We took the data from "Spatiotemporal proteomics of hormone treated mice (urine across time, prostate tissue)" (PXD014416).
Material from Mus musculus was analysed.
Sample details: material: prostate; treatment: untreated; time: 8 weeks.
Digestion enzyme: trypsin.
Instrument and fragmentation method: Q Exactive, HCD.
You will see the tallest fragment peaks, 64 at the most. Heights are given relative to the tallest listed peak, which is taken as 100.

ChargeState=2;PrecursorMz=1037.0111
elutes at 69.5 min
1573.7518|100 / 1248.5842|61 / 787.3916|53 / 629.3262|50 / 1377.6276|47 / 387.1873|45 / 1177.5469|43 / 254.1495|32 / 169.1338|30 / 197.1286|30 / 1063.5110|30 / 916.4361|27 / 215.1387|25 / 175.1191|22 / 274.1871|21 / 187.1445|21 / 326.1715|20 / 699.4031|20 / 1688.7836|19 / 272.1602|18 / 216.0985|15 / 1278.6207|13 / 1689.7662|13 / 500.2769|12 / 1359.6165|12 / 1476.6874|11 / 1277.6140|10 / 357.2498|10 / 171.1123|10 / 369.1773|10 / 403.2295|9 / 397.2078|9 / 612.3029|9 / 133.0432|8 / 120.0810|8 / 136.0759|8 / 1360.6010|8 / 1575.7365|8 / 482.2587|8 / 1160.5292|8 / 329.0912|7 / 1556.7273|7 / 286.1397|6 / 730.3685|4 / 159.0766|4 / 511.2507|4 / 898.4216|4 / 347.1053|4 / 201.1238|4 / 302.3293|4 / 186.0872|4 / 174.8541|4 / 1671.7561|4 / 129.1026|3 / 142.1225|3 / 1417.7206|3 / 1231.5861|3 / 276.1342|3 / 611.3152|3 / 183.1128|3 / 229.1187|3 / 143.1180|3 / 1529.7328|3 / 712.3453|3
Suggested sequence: ITGLDPVEANFEGTPEEVR
Conf.: high
Runners-up: -
Mods: none
Chemical formula: C90H141N23O33
Calculated monoisotopic mass: 2072.0062 Da
Error: +0.7 ppm
Source protein: Inactive pancreatic lipase-related protein 1 (Pnliprp1, Q5BKQ4)
Order not shown by the fragments: I1-T2, P15-E16
Identified fragments:
- y1, 175.1191
- y2, 274.1871
- y3, 403.2295
- y5, 629.3262
- y6, 730.3685
- y7, 787.3916
- y8, 916.4361
- y9, 1063.5110
- y10, 1177.5469
- y11, 1248.5842
- y12, 1377.6276
- y13, 1476.6874
- y14, 1573.7518
- y15, 1688.7836
- b2, 215.1387
- b3, 272.1602
- b5, 500.2769
- y5-H2O, 611.3152
- y5-NH3, 612.3029
- y8-H2O, 898.4216
- y10-NH3, 1160.5292
- y12-H2O, 1359.6165
- y12-NH3, 1360.6010
- y14-NH3, 1556.7273
- y15-NH3, 1671.7561
- b2-H2O, 197.1286
- b3-H2O, 254.1495
- b5-H2O, 482.2587
- a2, 187.1445
- GL-CO internal, 143.1180
- TG internal, 159.0766
- GL internal, 171.1123
- AN internal, 186.0872
- LD-CO internal, 201.1238
- LD internal, 229.1187
- GLD internal, 286.1397
- LDP internal, 326.1715
- TGLD internal, 387.1873
- PVEA internal, 397.2078
- PVEAN internal, 511.2507
- Imm-F, 120.0810